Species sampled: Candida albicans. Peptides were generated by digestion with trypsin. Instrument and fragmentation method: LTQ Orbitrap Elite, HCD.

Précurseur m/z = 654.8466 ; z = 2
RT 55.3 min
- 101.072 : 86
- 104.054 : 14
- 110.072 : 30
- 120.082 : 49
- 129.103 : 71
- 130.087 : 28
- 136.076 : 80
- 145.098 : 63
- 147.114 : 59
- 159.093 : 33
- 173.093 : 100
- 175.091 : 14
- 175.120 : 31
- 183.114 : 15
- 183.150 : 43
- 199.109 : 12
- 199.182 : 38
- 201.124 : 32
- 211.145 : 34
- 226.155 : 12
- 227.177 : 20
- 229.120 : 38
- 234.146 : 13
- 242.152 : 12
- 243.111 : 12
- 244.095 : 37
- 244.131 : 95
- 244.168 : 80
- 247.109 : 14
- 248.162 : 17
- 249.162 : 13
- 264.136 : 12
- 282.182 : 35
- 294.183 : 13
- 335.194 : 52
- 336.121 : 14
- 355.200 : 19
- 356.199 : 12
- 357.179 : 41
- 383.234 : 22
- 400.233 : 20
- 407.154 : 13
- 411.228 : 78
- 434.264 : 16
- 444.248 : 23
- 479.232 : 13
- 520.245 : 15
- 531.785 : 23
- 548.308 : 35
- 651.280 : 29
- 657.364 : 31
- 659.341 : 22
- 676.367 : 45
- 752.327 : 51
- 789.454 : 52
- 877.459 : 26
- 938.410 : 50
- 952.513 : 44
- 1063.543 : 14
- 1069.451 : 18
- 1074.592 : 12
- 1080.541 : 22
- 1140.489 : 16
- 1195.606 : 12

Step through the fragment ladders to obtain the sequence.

A precursor at m/z 654.8466 with charge 2+ means a neutral mass of 1307.679 Da.

y series, reading in from the C-terminus, initial value water plus a proton (19.018):
y1 147.114: +128.096 = K
y2 248.162: +101.048 = T
y3 335.194: +87.032 = S
y4 434.264: +99.070 = V
y5 548.308: +114.044 = N
y6 676.367: +128.059 = Q
y7 789.454: +113.087 = L/I
y8 952.513: +163.059 = Y
y10 1195.606: +243.093 = a gap consistent with D + Q, or E + N, or G + W
Remainder from the last y ion to MH+: 113.08 = L/I

b series (read from the N-terminus; start 1.007, a proton):
b2 229.120: +228.113 = a gap consistent with D + L/I, or E + V, or M + P
b3 357.179: +128.059 = Q
b4 520.245: +163.066 = Y

Joining the ladders at b 229.120 and y 1195.606: 115.03 = D

Matched peptide: LDQYLQNVSTK. Calculated mass: 1307.672 Da. Caveat: nothing in these steps tells L from I.

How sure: firm, 99%
Interpreted peaks: 101.072 imm. Q; 129.103 y1-18; 130.087 y1-17; 136.076 imm. Y; 147.114 y1; 201.124 a2; 229.120 b2; 248.162 y2; 335.194 y3; 357.179 b3; 434.264 y4; 520.245 b4; 531.785 y9-18^2; 548.308 y5; 659.341 y6-17; 676.367 y6; 789.454 y7; 952.513 y8; 1063.543 y9-17; 1195.606 y10